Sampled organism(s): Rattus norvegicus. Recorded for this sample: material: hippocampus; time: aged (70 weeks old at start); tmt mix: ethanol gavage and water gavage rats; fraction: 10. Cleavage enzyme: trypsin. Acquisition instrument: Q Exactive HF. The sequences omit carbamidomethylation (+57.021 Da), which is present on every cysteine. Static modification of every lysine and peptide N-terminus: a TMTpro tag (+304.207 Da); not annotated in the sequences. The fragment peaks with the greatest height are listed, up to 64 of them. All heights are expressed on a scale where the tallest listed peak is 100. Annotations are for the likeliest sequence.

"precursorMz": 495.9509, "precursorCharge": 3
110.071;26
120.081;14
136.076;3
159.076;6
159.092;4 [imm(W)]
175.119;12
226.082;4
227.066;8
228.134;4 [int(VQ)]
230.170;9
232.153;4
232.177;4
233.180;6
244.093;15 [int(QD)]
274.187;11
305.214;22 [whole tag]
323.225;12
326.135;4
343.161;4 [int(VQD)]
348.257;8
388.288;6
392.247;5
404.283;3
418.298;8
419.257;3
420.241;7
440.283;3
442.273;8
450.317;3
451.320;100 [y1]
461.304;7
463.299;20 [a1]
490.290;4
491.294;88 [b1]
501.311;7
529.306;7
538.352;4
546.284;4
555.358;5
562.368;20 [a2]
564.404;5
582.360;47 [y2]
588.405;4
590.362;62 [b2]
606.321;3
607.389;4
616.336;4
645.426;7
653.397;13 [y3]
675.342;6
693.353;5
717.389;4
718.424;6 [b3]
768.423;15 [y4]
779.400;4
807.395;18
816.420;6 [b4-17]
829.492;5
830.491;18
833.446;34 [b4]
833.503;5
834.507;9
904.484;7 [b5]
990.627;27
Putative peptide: WVQDAMK
Confidence in the match: confident, 99%
Monoisotopic mass: 1484.8307 Da
Precursor mass error: +0.1 ppm
Intensity explained: 57%
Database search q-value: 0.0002
Source protein: Fractalkine (Cx3cl1, O55145)
Residues: 81-87
Precursor neutral mass: 1484.831 Da
Order taken from the database: none